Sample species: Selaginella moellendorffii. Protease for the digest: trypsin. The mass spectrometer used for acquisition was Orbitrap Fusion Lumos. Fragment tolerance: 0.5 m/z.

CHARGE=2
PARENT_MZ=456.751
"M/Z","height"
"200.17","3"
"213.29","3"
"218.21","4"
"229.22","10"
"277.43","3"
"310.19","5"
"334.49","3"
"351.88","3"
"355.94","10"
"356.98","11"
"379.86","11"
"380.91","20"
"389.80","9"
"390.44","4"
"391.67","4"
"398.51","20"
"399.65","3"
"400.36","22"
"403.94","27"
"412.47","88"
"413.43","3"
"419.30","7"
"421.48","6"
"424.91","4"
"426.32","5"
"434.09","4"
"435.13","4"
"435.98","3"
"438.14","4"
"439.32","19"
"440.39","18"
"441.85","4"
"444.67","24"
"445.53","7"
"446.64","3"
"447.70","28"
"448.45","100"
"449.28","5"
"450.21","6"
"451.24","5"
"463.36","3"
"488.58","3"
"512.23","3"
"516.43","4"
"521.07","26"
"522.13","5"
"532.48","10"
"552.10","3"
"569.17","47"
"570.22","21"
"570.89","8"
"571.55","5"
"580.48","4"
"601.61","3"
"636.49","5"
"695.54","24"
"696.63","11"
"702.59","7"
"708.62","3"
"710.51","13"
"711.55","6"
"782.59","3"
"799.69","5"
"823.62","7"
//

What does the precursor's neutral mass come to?
Computed: 911.487 Da. Method: (m/z − 1.00728) × 2.

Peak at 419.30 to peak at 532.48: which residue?
The gap equals 113.18 and corresponds to leucine or isoleucine (L/I), which has a residue mass of 113.08.

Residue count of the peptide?
8 amino acid residues.

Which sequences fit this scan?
{"LPAHLYQA": "95%"}

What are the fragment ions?
- b7(2+), 412.47
- precursor-18(2+), 447.70
- b6, 695.54
- y7(2+), 400.36
- b6 M+1, 696.63
- b5, 532.48
- b7, 823.62
- y6, 702.59
- b4, 419.30
- y2, 218.21
- y7-17, 782.59

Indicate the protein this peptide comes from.
Cytochrome P450-dependent monooxygenase (B2XCI4), residues 514 to 521; it is shared, with other genes numbering 1.

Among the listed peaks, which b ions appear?
b4, b5, b6 and b7.

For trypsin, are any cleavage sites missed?
No.